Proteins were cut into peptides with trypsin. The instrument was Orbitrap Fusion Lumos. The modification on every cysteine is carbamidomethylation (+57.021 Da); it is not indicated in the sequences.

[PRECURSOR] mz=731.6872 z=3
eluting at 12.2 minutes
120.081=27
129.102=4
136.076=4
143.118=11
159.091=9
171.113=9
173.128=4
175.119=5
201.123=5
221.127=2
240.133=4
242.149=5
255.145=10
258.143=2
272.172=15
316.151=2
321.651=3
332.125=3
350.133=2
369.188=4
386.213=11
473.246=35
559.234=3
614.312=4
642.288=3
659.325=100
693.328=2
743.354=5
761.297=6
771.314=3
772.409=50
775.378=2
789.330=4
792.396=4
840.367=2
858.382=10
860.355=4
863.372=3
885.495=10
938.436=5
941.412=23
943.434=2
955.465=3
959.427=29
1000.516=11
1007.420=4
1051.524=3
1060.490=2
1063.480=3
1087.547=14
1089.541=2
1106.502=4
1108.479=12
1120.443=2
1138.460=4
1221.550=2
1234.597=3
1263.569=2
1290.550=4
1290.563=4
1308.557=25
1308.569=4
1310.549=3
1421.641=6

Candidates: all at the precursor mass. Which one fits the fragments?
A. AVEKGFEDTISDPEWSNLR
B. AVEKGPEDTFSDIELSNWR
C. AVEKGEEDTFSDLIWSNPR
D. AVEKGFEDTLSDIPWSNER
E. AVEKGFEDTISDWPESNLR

C, AVEKGEEDTFSDLIWSNPR. Per candidate, the matched b and y ions number 3 for A, 2 for B, 17 for C, 3 for D and 3 for E.

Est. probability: 99%
Labelled peaks:
  120.081 imm. F
  143.118 a2
  159.091 imm. W
  171.113 b2
  175.119 y1
  240.133 internal-EK-H2O
  255.145 y2-NH3
  258.143 internal-EK
  272.172 y2
  316.151 internal-SDL
  321.651 y5-NH3++
  332.125 internal-FSD-H2O
  350.133 internal-FSD
  369.188 y3-NH3
  386.213 y3
  473.246 y4
  614.312 b6
  659.325 y5
  743.354 b7
  772.409 y6
  840.367 b8-H2O
  858.382 b8
  885.495 y7
  938.436 y16-H2O++
  941.412 b9-H2O
  959.427 b9
  1000.516 y8
  1087.547 y9
  1106.502 b10
  1290.550 b12-H2O
  1308.557 b12
  1421.641 b13